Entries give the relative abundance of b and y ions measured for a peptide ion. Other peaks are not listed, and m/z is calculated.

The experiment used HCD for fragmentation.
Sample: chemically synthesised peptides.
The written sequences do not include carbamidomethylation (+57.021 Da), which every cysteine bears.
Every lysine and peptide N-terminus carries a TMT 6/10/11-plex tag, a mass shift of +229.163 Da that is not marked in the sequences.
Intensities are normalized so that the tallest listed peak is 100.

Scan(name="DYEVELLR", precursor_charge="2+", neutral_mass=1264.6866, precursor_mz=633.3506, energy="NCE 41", ms2=[(175.119,100,"y1"),(637.303,98,"b3"),(865.414,97,"b5"),(736.371,61,"b4"),(921.504,47,"y7"),(345.197,43,"b1"),(401.287,31,"y3"),(629.398,25,"y5"),(508.260,21,"b2"),(978.498,14,"b6"),(288.203,8,"y2"),(758.441,8,"y6"),(530.330,7,"y4")])

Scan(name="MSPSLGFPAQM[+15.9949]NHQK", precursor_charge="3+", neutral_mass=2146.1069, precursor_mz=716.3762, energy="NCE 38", ms2=[(802.433,100,"b6"),(949.501,77,"b7"),(504.334,76,"y2"),(376.276,66,"y1"),(448.243,44,"b2"),(361.211,32,"b1"),(632.328,32,"b4"),(641.393,31,"y3"),(321.200,25,"y3²⁺"),(745.412,24,"b5"),(755.436,22,"y4"),(599.814,15,"y8²⁺"),(1117.591,15,"b9"),(378.222,7,"y4²⁺"),(451.739,5,"y5²⁺"),(902.472,5,"y5"),(551.287,4,"y7²⁺"),(673.348,4,"y9²⁺"),(1198.620,4,"y8"),(1245.650,4,"b10"),(545.295,3,"b3"),(515.769,2,"y6²⁺"),(1046.554,2,"b8")])

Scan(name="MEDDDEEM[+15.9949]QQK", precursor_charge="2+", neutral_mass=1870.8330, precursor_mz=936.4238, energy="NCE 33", ms2=[(605.280,100,"b3"),(376.276,90,"y1"),(835.334,87,"b5"),(720.307,80,"b4"),(504.334,51,"y2"),(361.211,44,"b1"),(490.253,39,"b2"),(1093.419,34,"b7"),(632.393,33,"y3"),(964.377,32,"b6"),(1037.513,23,"y6"),(1152.540,18,"y7"),(1267.567,13,"y8"),(779.428,12,"y4"),(908.471,12,"y5"),(1240.455,7,"b8"),(1368.513,6,"b9"),(1496.572,5,"b10"),(1511.637,4,"y10")])

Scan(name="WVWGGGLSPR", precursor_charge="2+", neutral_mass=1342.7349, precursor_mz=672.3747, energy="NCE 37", ms2=[(416.250,100,"b1"),(515.318,53,"b2"),(829.432,40,"y8"),(928.500,34,"y9"),(272.172,32,"y2"),(175.119,26,"y1"),(872.462,24,"b6"),(643.352,23,"y7"),(701.397,11,"b3"),(985.546,11,"b7"),(1072.578,10,"b8"),(359.204,9,"y3"),(586.331,6,"y6"),(758.419,6,"b4"),(815.440,4,"b5"),(529.309,3,"y5")])

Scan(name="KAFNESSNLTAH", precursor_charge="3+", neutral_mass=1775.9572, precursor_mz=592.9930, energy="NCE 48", ms2=[(156.077,100,"y1"),(524.813,20,"b5²⁺"),(460.292,16,"b4²⁺"),(568.329,13,"b6²⁺"),(227.114,12,"y2"),(403.270,10,"b3²⁺"),(329.736,8,"b2²⁺"),(294.218,6,"b1²⁺"),(587.428,5,"b1"),(611.845,4,"b7²⁺"),(668.867,4,"b8²⁺"),(328.162,2,"y3"),(658.465,2,"b2"),(919.577,2,"b4"),(1048.619,1,"b5")])

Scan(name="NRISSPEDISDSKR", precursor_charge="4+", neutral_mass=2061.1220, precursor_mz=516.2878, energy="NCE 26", ms2=[(467.780,100,"y6²⁺"),(564.796,100,"b8²⁺"),(310.208,91,"y3²⁺"),(722.367,45,"b11²⁺"),(638.341,18,"y9²⁺"),(630.011,9,"b13³⁺")])

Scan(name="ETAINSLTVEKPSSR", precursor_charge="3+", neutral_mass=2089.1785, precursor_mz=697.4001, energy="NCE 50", ms2=[(531.298,100,"b3"),(460.260,63,"b2"),(359.213,47,"b1"),(644.382,40,"b4"),(446.236,36,"y4"),(175.119,32,"y1"),(758.425,29,"b5"),(845.457,13,"b6"),(803.494,7,"y5"),(262.151,6,"y2"),(932.536,4,"y6"),(349.183,3,"y3"),(402.250,3,"y5²⁺"),(958.541,3,"b7"),(1031.605,3,"y7"),(1132.652,3,"y8"),(516.306,2,"y7²⁺"),(1059.588,2,"b8"),(175.095,1,"y3²⁺")])